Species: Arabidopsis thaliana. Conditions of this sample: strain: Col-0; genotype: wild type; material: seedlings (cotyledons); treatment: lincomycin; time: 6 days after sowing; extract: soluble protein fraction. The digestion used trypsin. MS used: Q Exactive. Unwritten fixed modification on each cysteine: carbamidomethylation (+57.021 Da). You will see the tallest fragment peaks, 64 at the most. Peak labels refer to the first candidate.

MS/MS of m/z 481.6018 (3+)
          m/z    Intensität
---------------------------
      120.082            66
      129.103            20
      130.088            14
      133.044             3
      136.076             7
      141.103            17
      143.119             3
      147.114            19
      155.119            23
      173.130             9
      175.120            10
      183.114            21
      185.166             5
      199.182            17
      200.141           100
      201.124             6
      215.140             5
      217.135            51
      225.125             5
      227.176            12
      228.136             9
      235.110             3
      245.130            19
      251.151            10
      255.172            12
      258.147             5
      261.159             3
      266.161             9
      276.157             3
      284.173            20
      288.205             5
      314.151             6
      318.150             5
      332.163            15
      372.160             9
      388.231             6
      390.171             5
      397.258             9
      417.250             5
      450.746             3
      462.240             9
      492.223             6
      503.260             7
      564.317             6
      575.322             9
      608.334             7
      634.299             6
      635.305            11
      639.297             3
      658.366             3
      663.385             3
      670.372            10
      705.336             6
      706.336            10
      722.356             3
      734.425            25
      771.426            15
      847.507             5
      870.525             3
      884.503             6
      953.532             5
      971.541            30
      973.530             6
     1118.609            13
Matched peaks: immonium F 120.08, y1-H2O 129.10, y1-NH3 130.09, immonium C(cam) 133.04, y1 147.11, int. SL-CO 173.13, int. SL-H2O 183.11, int. IL-CO 199.18, a2 200.14, int. SL 201.12, int. LT 215.14, int. PF-CO 217.14, int. IL 227.18, b2 228.14, int. FS 235.11, int. PF 245.13, int. LH 251.15, y2-H2O 266.16, y2 284.17, int. PFS-H2O 314.15, int. PFS 332.16, y3 397.26, y10++ 608.33, y5 670.37, y6 771.43, y7 884.50, y8-H2O 953.53, y8 971.54, y9 1118.61
ID: NIPFSLTCILHK [99%]
Modified residues: only the fixed ones
Molecular formula: C66H107N17O17S
Calculated monoisotopic mass: 1441.7752 Da
Share of listed intensity explained: 68%
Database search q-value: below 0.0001
Measured neutral mass: 1441.784 Da